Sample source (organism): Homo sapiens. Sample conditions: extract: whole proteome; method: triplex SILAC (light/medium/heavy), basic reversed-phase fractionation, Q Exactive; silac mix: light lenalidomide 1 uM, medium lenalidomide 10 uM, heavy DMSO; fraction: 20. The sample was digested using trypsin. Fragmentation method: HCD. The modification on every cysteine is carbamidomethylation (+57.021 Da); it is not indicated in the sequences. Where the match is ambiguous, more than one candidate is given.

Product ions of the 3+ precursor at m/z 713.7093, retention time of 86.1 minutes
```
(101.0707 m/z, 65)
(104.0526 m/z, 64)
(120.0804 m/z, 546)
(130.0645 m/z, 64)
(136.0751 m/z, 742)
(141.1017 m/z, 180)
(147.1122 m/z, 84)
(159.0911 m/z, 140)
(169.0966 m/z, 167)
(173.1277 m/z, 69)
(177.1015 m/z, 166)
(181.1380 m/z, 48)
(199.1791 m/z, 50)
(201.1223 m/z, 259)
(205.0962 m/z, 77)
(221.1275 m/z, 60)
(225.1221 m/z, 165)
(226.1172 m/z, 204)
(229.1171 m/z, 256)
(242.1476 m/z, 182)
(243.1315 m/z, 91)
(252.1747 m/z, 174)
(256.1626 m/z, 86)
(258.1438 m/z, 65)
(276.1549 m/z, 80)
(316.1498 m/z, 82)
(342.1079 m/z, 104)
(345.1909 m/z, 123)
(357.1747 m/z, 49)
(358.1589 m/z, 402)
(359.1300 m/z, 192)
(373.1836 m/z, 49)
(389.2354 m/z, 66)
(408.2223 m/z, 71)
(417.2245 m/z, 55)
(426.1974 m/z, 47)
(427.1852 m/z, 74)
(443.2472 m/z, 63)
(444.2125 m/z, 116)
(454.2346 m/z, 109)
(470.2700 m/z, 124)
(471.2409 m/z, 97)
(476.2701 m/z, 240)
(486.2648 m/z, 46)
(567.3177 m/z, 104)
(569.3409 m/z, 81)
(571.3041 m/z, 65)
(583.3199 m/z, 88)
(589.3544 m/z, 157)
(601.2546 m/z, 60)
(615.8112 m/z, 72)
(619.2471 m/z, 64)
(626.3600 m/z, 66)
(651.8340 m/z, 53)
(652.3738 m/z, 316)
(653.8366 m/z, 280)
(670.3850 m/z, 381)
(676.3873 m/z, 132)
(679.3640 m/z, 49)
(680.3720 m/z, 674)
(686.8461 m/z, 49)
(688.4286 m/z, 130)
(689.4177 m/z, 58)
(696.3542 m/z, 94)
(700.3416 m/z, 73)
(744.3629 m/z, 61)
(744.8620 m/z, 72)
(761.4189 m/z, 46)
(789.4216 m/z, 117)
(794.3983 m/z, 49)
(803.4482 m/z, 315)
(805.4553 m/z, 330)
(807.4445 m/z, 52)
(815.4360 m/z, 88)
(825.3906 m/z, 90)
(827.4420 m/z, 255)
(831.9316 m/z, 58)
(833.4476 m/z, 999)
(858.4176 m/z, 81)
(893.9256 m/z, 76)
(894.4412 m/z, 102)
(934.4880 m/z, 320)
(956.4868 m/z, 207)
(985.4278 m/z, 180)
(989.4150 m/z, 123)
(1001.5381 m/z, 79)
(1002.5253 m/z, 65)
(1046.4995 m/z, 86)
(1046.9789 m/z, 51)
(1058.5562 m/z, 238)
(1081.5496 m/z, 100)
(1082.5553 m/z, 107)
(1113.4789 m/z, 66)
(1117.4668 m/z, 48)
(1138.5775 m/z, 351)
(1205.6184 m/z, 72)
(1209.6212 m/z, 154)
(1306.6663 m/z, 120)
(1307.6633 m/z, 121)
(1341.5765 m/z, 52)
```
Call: VRVDVTYPAGFMDVISIEK
Est. probability: 99%
PTMs: none
Formula: C97H155N23O29S
Mass error: -1.0 ppm
From protein: Small ribosomal subunit protein eS4, Y isoform 1 (RPS4Y1, P22090)
Residues: 76-94
Residues whose order the peaks leave open: V1-D4, D13-V14
Assigned peaks:
y(1)+	147.1122
y(2)+	276.1549
y(3)+	389.2354
y(4)+	476.2701
y(5)+	589.3544
y(7)+	803.4482
y(8)+	934.4880
y(9)+	1081.5496
y(10)+	1138.5775
y(11)+	1209.6212
y(12)+	1306.6663
y(12)++	653.8366
b(4)+	470.2700
b(5)+	569.3409
b(6)+	670.3850
b(7)+	833.4476
b(7)++	417.2245
b(9)+	1001.5381
b(10)+	1058.5562
b(11)+	1205.6184
y(2)-H2O+	258.1438
b(2)-NH3++	120.0804
b(6)-H2O+	652.3738
b(7)-H2O+	815.4360
b(7)-H2O++	408.2223
a(7)+	805.4553
int PA-CO	141.1017
int PA	169.0966
int VT-CO	173.1277
int GF-CO	177.1015
int VT	201.1223
int GF	205.0962
int IE-H2O	225.1221
int PAG	226.1172
int IE	243.1315
int DVT	316.1498
int PAGF	373.1836
int ISIE	443.2472
immonium M	104.0526
immonium Y	136.0751
y(9)+ isotope	1082.5553
y(12)+ isotope	1307.6633